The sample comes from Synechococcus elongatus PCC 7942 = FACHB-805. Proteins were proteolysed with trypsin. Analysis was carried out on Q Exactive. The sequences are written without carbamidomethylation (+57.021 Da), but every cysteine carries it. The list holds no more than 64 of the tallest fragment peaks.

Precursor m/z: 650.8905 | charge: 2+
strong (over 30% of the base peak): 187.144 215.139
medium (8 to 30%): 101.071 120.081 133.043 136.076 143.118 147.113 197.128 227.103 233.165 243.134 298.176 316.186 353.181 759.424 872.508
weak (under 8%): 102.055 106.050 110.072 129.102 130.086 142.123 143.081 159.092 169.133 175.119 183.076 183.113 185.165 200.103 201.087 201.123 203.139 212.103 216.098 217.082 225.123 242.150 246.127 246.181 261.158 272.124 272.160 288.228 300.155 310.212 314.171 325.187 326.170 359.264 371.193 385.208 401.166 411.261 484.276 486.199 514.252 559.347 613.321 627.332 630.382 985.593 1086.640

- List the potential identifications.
  1. TLTLLEAAELVK | 0.99

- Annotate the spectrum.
  102.055 Imm-E; 129.102 y1-H2O; 130.086 y1-NH3; 143.081 int AA; 147.113 y1; 183.076 int EA-H2O; 187.144 a2; 197.128 b2-H2O; 201.087 int EA; 215.139 b2; 225.123 int LE-H2O; 243.134 int LE; 246.181 y2; 272.124 int EAA; 298.176 b3-H2O; 314.171 int LEA; 316.186 b3; 359.264 y3; 385.208 int LEAA; 401.166 int EAAE; 411.261 b4-H2O; 559.347 y5; 630.382 y6; 759.424 y7; 872.508 y8; 985.593 y9; 1086.640 y10

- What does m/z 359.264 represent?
  Identity of m/z 359.264: y3 - the last 3 residues (LVK), charge 1+.

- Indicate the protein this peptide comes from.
  Large ribosomal subunit protein bL12 (rplL, Q31QK6), residues 14 to 25.

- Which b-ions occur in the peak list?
  b2 and b3.